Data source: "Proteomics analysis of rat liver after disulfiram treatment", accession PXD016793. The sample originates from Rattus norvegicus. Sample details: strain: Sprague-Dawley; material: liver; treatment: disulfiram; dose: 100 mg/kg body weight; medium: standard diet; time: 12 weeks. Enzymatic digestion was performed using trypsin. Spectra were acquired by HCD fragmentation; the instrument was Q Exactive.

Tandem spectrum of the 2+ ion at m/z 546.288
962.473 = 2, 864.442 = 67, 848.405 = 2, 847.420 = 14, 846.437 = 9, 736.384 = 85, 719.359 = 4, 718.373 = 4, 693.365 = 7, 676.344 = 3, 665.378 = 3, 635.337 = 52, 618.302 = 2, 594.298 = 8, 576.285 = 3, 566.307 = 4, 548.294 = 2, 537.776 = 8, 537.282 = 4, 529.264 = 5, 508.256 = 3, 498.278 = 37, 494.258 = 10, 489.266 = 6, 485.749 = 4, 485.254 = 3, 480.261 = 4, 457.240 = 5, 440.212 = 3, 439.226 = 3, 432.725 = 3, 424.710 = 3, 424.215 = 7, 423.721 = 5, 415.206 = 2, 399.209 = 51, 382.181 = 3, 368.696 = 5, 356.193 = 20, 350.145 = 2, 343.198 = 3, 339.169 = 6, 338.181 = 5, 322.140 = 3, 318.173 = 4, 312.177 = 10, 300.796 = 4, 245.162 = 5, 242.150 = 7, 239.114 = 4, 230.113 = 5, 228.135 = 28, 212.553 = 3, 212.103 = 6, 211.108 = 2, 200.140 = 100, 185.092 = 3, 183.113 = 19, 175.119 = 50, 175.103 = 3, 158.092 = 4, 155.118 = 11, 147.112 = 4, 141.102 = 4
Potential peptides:
1. NLQTHVSHR 99%
Modifications: none | Chemical formula: C45H74N18O14 | Calculated mass: 1090.5632 Da | Protein match: Peroxisomal acyl-coenzyme A oxidase 1 (Acox1, P07872) | Species: Rattus norvegicus
What each peak is: 158.092 [y1-NH3], 175.119 [y1], 200.140 [a2], 211.108 [b2-NH3], 212.103 [QT-H2O internal], 228.135 [b2], 230.113 [QT internal], 239.114 [TH internal], 242.150 [LQ internal], 312.177 [y2], 318.173 [y5++], 338.181 [b3-H2O], 339.169 [b3-NH3], 343.198 [LQT internal], 356.193 [b3], 368.696 [y6++], 382.181 [y3-NH3], 399.209 [y3], 423.721 [y7-H2O++], 424.215 [y7-NH3++], 432.725 [y7++], 439.226 [b4-H2O], 440.212 [b4-NH3], 457.240 [b4], 489.266 [y8++], 498.278 [y4], 537.282 [prec-H2O++], 537.776 [prec-NH3++], 566.307 [a5], 576.285 [b5-H2O], 594.298 [b5], 635.337 [y5], 676.344 [b6-NH3], 693.365 [b6], 718.373 [y6-H2O], 719.359 [y6-NH3], 736.384 [y6], 846.437 [y7-H2O], 847.420 [y7-NH3], 864.442 [y7]